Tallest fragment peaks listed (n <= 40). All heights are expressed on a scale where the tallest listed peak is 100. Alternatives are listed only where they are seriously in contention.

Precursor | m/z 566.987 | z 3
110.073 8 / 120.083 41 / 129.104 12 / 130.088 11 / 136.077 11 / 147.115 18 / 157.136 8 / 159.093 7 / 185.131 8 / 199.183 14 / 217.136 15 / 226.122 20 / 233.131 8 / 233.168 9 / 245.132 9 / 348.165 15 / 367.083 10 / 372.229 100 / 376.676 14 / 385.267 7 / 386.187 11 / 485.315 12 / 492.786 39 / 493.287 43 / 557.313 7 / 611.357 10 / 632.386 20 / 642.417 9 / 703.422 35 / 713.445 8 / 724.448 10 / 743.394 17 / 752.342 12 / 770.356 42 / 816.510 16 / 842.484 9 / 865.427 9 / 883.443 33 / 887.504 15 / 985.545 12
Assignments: 110.073 (H immonium) | 120.083 (F immonium) | 129.104 (y1-H2O) | 130.088 (y1-NH3) | 147.115 (y1) | 157.136 (int(IA-CO)) | 185.131 (int(IA)) | 217.136 (int(FP-CO)) | 226.122 (int(PQ)) | 245.132 (int(FP)) | 348.165 (b6-H2O^2) | 372.229 (y3) | 376.676 (b7-H2O^2) | 386.187 (b3) | 485.315 (y4) | 632.386 (y5) | 703.422 (y6) | 752.342 (b7-H2O) | 770.356 (b7) | 816.510 (y7) | 865.427 (b8-H2O) | 883.443 (b8)
Peptide call: HTFPETGIIAFIPQK, secure, 99%
Modifications: none | Chemical formula: C81H123N19O21 | Monoisotopic mass: 1697.9141 Da | Matched intensity: 66% | Bonds covered: 8 of 14 | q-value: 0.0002 | Protein: Homoserine kinase (thrB, A0AAW9K879) | Location: 149-163 | Precursor neutral mass: 1697.939 Da

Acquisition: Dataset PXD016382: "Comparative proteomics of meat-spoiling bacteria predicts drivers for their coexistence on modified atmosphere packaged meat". Protease for the digest: trypsin. The measurements used Q Exactive HF-X as the mass spectrometer and HCD for fragmentation.